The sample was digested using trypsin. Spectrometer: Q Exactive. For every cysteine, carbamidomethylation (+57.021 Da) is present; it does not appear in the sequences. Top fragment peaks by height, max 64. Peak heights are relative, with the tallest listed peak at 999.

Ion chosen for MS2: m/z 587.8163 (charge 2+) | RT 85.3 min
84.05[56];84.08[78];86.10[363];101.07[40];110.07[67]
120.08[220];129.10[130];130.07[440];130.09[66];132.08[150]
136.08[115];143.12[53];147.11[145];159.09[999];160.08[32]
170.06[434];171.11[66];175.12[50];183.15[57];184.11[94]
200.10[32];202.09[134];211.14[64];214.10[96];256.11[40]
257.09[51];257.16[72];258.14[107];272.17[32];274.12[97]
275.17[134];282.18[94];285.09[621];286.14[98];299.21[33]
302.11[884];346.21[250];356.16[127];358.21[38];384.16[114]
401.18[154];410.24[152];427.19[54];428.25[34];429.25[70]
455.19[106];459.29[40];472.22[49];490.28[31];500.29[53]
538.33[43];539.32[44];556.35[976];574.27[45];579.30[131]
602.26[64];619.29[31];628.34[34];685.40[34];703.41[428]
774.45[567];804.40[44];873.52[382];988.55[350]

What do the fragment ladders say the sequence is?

The 2+ precursor ion, m/z 587.8163, has neutral mass 1173.618 Da.

y ions in order from the C-terminus, measured from water plus a proton (19.018):
y1 147.11: +128.09 = K
y2 275.17: +128.06 = Q
y3 346.21: +71.04 = A
y4 459.29: +113.08 = L/I
y5 556.35: +97.06 = P
y6 703.41: +147.06 = F
y7 774.45: +71.04 = A
y8 873.52: +99.07 = V
y9 988.55: +115.03 = D
Whole peptide (MH+) minus the last y ion: 186.08 = W

The b-ion series, read from the N-terminus, with a start of 1.007 (one proton):
b2 302.11: +301.10 = a gap that may be D + W (this step gives no order)
b3 401.18: +99.07 = V
b4 472.22: +71.04 = A
b5 619.29: +147.07 = F

This spectrum was matched to WDVAFPLAQK, which has a computed mass of 1173.618 Da. Caveat: nothing in these steps tells L from I.

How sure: very high
Interpreted peaks:
- y1 +K, 147.11
- y2 +Q, 275.17
- y3 +A, 346.21
- y4 +L, 459.29
- y5 +P, 556.35
- y6 +F, 703.41
- y7 +A, 774.45
- y8 +V, 873.52
- y9 +D, 988.55
- b2 +WD, 302.11
- b3 +V, 401.18
- b4 +A, 472.22
- b5 +F, 619.29
- y1-H2O, 129.10
- y1-NH3, 130.09
- y2-H2O, 257.16
- y2-NH3, 258.14
- y5-NH3, 539.32
- a2, 274.12
- precursor-NH3++, 579.30
- internal VA-CO, 143.12
- internal VA, 171.11
- internal PL-CO, 183.15
- internal AQ, 200.10
- internal PL, 211.14
- internal PLA, 282.18
- internal DVA, 286.14
- internal FPL, 358.21
- internal PLAQ, 410.24
- internal AFPL, 429.25
- Imm-Q-NH3, 84.05
- Imm-K-NH3, 84.08
- Imm-L/I, 86.10
- Imm-Q, 101.07
- Imm-F, 120.08
- Imm-W, 159.09